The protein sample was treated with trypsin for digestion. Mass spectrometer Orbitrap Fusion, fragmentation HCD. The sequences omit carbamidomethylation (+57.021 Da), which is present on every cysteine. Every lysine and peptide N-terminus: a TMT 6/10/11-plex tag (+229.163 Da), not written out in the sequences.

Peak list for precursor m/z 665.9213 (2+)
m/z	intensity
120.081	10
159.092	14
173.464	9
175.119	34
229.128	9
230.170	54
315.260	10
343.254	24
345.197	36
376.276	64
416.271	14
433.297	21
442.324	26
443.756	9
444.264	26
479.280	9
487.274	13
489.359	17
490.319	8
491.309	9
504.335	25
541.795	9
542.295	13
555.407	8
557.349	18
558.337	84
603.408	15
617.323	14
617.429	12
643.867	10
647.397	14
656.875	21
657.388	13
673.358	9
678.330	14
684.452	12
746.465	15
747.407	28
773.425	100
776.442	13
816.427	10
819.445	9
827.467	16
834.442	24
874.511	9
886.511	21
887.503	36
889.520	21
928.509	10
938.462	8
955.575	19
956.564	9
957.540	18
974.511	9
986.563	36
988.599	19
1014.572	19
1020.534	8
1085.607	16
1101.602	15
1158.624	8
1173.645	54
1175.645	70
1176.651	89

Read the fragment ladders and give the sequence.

The neutral mass calculated from the precursor m/z 665.9213 and charge 2+ is 1329.828 Da.

The y ladder begins at 19.018 (water plus a proton) and is read from the C-terminus:
y1 376.276: +357.258 = K(+229.16)
y2 491.309: +115.033 = D
y ion 647.397: +156.088 = a gap that may be R, or G + V (this step gives no order)
y ion 776.442: +129.045 = E
y ion 889.520: +113.078 = L/I
y ion 988.599: +99.079 = V
What remains between the final y ion and the whole peptide (MH+)? 342.24 = L/I with the terminal +229.16

The b series goes from the N-terminus, and its starting value is a proton (1.007):
b1 343.254: +342.247 = L/I with the terminal +229.16
b2 442.324: +99.070 = V
b3 555.407: +113.083 = L/I
b4 684.452: +129.045 = E
b ion 955.575: +271.123 = a gap that may be D + R (this step gives no order)
Between the last b ion and the whole peptide (MH+ - H2O): 357.25 = K(+229.16)

Sequence with mass gaps: LVLE[156.088 Da]DK. Read L as L or I.

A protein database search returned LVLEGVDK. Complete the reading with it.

GV weighs 156.090, for the gap of 156.088.
Total: 1329.827 Da calculated, 1329.828 Da from the precursor.

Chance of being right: 99%
Fragment annotation: {"y1": 376.276, "cleaved tag": 230.170, "b2": 442.324, "b1": 343.254, "y6": 889.520, "b7": 955.575, "y7": 988.599, "y4": 647.397, "y5": 776.442, "b4": 684.452, "a1": 315.260, "y2": 491.309, "b3": 555.407}